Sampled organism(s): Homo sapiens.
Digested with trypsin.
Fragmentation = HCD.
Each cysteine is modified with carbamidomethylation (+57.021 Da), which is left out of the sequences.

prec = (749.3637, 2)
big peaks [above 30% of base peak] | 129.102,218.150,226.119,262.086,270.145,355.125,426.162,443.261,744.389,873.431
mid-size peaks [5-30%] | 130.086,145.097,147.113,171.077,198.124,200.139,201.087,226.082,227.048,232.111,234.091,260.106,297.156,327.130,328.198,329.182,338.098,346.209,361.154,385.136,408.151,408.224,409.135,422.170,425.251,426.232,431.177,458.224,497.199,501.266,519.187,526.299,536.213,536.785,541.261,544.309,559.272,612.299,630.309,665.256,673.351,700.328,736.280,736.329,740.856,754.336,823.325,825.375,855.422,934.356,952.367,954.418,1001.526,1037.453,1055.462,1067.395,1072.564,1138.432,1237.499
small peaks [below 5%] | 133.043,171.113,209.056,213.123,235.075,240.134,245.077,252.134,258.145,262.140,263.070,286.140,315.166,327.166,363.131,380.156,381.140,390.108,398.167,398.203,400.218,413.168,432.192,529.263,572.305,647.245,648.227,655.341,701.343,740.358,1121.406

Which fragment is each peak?
147.113 [y1 +K]; 218.150 [y2 +A]; 346.209 [y3 +Q]; 443.261 [y4 +P]; 544.309 [y5 +T]; 673.351 [y6 +E]; 744.389 [y7 +A]; 873.431 [y8 +E]; 1001.526 [y9 +K]; 501.266 [y9++]; 1072.564 [y10 +A]; 536.785 [y10++]; 572.305 [y11++ +A]; 226.082 [b2 +(-17.03)-QN]; 355.125 [b3 +E]; 426.162 [b4 +A]; 497.199 [b5 +A]; 754.336 [b7 +KE]; 825.375 [b8 +A]; 954.418 [b9 +E]; 1055.462 [b10 +T]; 129.102 [y1-H2O]; 130.086 [y1-NH3]; 200.139 [y2-H2O]; 328.198 [y3-H2O]; 329.182 [y3-NH3]; 425.251 [y4-H2O]; 426.232 [y4-NH3]; 526.299 [y5-H2O]; 655.341 [y6-H2O]; 855.422 [y8-H2O]; 209.056 [b2-NH3]; 338.098 [b3-NH3]; 408.151 [b4-H2O]; 409.135 [b4-NH3]; 736.329 [b7-H2O]; 1037.453 [b10-H2O]; 327.130 [a3]; 398.167 [a4]; 740.358 [precursor-H2O++]; 740.856 [precursor-NH3++]; 198.124 [internal-PQ-CO]; 201.087 [internal-EA]; 226.119 [internal-PQ]; 240.134 [internal-KE-H2O]; 258.145 [internal-KE]; 297.156 [internal-PQA]; 327.166 [internal-TPQ]; 398.203 [internal-TPQA]; 400.218 [internal-EAAK]; 431.177 [internal-EAET]; 458.224 [internal-KEAE]

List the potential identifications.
{"(-17.03)-QNEAAKEAETPQAK": 0.99}